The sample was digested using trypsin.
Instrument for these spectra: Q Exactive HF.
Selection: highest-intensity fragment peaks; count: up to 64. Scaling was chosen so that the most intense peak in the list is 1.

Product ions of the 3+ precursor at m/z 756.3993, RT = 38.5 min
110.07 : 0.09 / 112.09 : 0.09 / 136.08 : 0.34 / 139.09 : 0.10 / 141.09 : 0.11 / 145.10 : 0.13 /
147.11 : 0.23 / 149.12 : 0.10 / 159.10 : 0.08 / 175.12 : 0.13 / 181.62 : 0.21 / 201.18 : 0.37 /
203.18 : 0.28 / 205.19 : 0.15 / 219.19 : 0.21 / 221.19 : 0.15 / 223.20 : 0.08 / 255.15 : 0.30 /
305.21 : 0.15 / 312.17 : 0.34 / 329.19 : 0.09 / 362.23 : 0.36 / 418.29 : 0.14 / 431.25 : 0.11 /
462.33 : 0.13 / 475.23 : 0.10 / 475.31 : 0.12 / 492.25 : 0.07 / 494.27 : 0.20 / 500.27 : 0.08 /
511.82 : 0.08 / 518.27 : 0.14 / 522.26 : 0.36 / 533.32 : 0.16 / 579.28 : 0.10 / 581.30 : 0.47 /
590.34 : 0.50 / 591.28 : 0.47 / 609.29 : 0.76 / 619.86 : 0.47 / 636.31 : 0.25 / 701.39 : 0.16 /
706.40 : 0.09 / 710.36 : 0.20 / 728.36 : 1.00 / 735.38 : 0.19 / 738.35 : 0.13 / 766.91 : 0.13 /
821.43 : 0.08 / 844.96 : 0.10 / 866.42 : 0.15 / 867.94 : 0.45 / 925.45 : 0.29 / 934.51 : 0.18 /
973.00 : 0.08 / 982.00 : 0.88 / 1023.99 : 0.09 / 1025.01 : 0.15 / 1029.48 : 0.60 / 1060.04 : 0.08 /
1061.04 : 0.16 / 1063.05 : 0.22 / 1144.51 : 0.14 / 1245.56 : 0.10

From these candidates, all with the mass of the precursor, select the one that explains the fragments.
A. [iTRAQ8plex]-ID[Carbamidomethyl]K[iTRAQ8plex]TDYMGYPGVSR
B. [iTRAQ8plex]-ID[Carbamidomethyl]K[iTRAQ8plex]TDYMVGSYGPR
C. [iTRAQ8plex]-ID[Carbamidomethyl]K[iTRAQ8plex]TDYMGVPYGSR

B

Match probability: 90%
Ions assigned: 1029.48 [y9+], 590.34 [b2+], 619.86 [b5++], 136.08 [Y immonium], 312.17 [y3-NH3+], 255.15 [y2-NH3+], 925.45 [y13++], 636.31 [y6+], 735.38 [y7+], 701.39 [b6++], 866.42 [y8+], 418.29 [b1+], 1144.51 [y10+], 766.91 [b7++], 175.12 [y1+], 1245.56 [y11+], 579.28 [y5+], 475.23 [y4-NH3+], 844.96 [b9++], 329.19 [y3+], 706.40 [int(D[Carbamidomethyl]K[iTRAQ8plex]T)], 112.09 [R-NH3 immonium], 511.82 [b3++], 821.43 [int(D[Carbamidomethyl]K[iTRAQ8plex]TD)], 492.25 [y4+]